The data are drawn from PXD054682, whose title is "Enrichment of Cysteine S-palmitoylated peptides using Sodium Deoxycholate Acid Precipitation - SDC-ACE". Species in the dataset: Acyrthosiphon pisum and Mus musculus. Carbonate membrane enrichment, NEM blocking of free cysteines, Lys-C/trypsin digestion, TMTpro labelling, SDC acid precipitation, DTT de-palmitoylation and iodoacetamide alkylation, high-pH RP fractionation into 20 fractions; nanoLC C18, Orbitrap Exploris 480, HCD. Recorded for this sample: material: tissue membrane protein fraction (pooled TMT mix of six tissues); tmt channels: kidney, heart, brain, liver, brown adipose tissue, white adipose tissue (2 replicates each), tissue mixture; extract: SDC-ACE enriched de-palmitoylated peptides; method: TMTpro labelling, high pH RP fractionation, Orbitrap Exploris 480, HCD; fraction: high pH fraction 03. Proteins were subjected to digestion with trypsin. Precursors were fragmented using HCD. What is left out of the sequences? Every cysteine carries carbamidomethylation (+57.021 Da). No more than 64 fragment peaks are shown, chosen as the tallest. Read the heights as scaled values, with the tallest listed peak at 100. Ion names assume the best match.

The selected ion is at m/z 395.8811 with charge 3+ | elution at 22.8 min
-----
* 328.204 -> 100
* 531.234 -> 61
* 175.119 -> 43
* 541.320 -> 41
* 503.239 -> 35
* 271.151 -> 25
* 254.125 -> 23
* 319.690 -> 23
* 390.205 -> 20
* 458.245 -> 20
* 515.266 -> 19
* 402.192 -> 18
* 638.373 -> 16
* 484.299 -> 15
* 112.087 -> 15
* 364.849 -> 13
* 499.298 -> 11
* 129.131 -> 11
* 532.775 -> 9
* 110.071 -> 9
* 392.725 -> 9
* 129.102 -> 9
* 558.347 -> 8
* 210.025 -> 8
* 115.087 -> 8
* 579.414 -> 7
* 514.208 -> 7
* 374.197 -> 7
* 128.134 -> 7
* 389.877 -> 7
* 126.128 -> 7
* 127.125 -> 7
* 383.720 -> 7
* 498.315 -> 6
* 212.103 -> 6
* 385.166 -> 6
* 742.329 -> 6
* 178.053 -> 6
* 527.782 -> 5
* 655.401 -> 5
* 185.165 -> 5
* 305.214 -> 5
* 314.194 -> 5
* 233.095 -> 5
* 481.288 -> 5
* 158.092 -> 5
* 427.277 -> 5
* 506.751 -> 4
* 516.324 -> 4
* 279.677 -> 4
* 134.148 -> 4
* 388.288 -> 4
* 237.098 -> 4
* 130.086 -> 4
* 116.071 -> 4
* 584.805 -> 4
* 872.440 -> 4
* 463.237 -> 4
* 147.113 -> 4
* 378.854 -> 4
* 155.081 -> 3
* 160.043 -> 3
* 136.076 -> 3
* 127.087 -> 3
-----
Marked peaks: 112.087 (immonium R-NH3), 127.087 (internal PG-CO), 155.081 (internal PG), 158.092 (y1-NH3), 175.119 (y1), 212.103 (internal PGG), 254.125 (b2-NH3), 271.151 (b2), 279.677 (y5++), 314.194 (y2-NH3), 319.690 (y6-NH3++), 328.204 (y6++), 374.197 (a3), 383.720 (y7-H2O++), 385.166 (b3-NH3), 389.877 (parent-H2O+++), 390.205 (parent-NH3+++), 392.725 (y7++), 402.192 (b3), 427.277 (y3-NH3), 458.245 (y8++), 481.288 (internal PGGLR), 484.299 (y4-NH3), 503.239 (a4), 514.208 (b4-NH3), 527.782 (y9-NH3++), 531.234 (b4), 541.320 (y5-NH3), 558.347 (y5), 638.373 (y6-NH3), 655.401 (y6), 742.329 (b7)
Candidates, best first:
1. NRMEPGGLRR | 0.99
Modified residues: none
Explained intensity: 73%
Backbone bonds with an ion: 6 of 9
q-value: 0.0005
Protein: F-box only protein 50 (Nccrp1, G3X9C2)
Protein positions: 243-252
Species: Mus musculus
Observed mass: 1184.621 Da
Order not shown by the fragments: N1-R2, L8-R9